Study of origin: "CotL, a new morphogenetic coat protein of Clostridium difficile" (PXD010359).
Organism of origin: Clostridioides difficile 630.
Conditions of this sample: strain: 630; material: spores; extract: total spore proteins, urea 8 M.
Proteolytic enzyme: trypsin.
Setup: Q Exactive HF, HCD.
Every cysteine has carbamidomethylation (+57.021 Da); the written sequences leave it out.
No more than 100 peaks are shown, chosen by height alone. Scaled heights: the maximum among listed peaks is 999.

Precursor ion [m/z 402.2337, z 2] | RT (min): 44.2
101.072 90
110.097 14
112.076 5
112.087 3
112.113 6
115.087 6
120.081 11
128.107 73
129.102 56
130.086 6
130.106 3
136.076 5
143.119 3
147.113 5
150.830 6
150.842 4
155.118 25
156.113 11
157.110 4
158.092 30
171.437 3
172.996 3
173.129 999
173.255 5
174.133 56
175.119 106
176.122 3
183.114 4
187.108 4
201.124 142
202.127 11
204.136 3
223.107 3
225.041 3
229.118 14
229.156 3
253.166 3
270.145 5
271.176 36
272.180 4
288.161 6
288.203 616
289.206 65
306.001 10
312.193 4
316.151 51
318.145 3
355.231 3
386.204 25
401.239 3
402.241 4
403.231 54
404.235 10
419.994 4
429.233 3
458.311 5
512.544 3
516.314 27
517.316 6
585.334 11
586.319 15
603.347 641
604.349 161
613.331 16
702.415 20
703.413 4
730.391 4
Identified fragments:
112.087: Imm-R-NH3
157.110: y1-H2O
158.092: y1-NH3
173.129: a2
174.133: a2+i
175.119: y1
176.122: y1+i
183.114: b2-H2O
187.108: int VS
201.124: b2
202.127: b2+i
229.118: int ID
270.145: b3-H2O
271.176: y2-NH3
272.180: y2-NH3+i
288.203: y2
289.206: y2+i
316.151: int SID
386.204: y3-NH3
429.233: int SIDL
516.314: y4
517.316: y4+i
585.334: y5-H2O
586.319: y5-NH3
603.347: y5
604.349: y5+i
702.415: y6
703.413: y6+i
Sequence: TVSIDLR
Certainty: 0.99
Lower-ranked matches: -
Calculated mass: 802.4549 Da | Share of listed intensity explained: 86% | Bonds covered: 5 of 6 | Neutral mass: 802.453 Da | Residues whose order the peaks leave open: I4-D5